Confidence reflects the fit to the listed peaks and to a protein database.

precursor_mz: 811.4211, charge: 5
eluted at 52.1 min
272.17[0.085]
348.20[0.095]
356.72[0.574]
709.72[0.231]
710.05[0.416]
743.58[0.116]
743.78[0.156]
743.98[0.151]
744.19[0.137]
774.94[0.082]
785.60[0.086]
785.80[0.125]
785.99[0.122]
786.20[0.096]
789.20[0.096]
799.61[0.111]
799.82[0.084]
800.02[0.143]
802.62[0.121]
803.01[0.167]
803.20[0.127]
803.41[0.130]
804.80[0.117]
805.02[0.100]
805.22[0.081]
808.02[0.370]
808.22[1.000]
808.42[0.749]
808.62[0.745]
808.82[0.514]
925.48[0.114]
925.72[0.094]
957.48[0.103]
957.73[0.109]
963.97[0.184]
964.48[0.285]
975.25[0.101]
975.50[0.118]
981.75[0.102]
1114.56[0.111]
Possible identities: {"LPESLRATYREGFYNEYMQRVFKYLGEQGVRPR": "60%"}
Fragment assignments:
272.17[0.085] (y2)
348.20[0.095] (y6-NH3 2+)
356.72[0.574] (y6 2+)
709.72[0.231] (y17 3+)
710.05[0.416] (y17 3+ 13C)
743.58[0.116] (y30 5+)
743.78[0.156] (y30 5+ 13C)
743.98[0.151] (y30 5+ 13C2)
744.19[0.137] (y30 5+ 13C3)
774.94[0.082] (y13 2+)
785.60[0.086] (unassigned)
785.80[0.125] (unassigned)
785.99[0.122] (unassigned)
786.20[0.096] (unassigned)
789.20[0.096] (unassigned)
799.61[0.111] (unassigned)
799.82[0.084] (unassigned)
800.02[0.143] (unassigned)
802.62[0.121] (unassigned)
803.01[0.167] (unassigned)
803.20[0.127] (unassigned)
803.41[0.130] (unassigned)
804.80[0.117] (unassigned)
805.02[0.100] (unassigned)
805.22[0.081] (unassigned)
808.02[0.370] (p-NH3 5+)
808.22[1.000] (p-NH3 5+ 13C)
808.42[0.749] (p-NH3 5+ 13C2)
808.62[0.745] (p-NH3 5+ 13C3)
808.82[0.514] (unassigned)
925.48[0.114] (unassigned)
925.72[0.094] (unassigned)
957.48[0.103] (unassigned)
957.73[0.109] (unassigned)
963.97[0.184] (b16 2+)
964.48[0.285] (unassigned)
975.25[0.101] (unassigned)
975.50[0.118] (unassigned)
981.75[0.102] (unassigned)
1114.56[0.111] (b27 3+)

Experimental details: The sample is from Homo sapiens. The proteins had been digested by trypsin. Acquired with HCD fragmentation.